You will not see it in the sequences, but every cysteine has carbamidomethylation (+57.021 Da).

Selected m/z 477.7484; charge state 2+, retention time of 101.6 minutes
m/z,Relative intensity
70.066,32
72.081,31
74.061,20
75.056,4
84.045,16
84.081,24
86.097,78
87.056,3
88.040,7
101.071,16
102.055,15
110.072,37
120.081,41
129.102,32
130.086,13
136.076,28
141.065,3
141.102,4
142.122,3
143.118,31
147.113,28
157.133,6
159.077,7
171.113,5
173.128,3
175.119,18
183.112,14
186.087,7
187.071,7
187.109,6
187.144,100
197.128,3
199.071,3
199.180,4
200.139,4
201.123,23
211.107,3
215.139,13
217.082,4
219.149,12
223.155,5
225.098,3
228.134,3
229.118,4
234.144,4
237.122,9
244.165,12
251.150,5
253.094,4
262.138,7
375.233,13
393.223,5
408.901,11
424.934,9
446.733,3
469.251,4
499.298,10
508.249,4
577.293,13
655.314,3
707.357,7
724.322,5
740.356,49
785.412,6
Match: TIYSDTVR
Probability: 98%
Lower-ranked matches: nothing close
Modifications: none; Formula: C41H67N11O15; Calculated mass: 953.4818 Da; Error: +0.5 ppm; Bonds covered: 4 of 7; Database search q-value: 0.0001; From protein: Apolipoprotein C-II (apoc2, E9QEQ1); Taxon: Danio rerio; Measured neutral mass: 953.482 Da; Order not shown by the fragments: T1-I2, S4-D5, T6-V7
Labelled peaks: 175.119 [y1]; 375.233 [y3]; 577.293 [y5]; 740.356 [y6]; 215.139 [b2]; 237.122 [y4-NH3++]; 197.128 [b2-H2O]; 74.061 [a1]; 187.144 [a2]; 173.128 [internal TV-CO]; 183.112 [internal TV-H2O]; 199.071 [internal DT-H2O]; 201.123 [internal TV]; 217.082 [internal DT]; 72.081 [immonium V]; 86.097 [immonium L/I]; 88.040 [immonium D]; 136.076 [immonium Y]

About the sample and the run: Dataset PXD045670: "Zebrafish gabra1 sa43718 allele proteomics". The sample was prepared from Danio rerio. Enzyme used for proteolysis: trypsin. The mass spectrometer used for acquisition was Q Exactive.